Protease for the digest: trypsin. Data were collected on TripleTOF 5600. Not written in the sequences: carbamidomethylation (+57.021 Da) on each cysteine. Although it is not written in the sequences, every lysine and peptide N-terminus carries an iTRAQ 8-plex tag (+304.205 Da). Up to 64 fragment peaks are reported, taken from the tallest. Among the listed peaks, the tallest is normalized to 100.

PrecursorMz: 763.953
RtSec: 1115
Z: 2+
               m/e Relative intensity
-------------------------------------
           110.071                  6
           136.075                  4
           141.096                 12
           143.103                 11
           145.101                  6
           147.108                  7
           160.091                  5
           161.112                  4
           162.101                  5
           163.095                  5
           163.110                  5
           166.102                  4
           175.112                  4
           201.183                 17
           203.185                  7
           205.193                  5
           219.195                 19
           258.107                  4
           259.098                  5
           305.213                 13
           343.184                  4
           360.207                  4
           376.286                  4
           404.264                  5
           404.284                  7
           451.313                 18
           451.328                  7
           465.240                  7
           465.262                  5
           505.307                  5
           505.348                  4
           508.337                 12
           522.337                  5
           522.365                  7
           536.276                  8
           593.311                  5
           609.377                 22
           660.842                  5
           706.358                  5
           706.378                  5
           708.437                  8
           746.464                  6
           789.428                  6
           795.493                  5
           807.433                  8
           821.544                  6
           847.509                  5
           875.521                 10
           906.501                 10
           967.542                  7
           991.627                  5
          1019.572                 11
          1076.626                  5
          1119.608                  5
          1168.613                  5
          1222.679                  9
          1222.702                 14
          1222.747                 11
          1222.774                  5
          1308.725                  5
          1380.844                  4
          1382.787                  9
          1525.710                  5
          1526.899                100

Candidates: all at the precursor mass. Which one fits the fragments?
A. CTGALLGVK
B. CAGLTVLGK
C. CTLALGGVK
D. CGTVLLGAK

B

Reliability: 0.99
Annotated peaks: y1 451.313; y2 508.337; y5 821.544; y7 991.627; b1 465.240; b2 536.276; b3 593.311; b4 706.378; b5 807.433; b6 906.501; b7 1019.572; b8 1076.626; b5-H2O 789.428; parent 1526.899; whole tag 305.213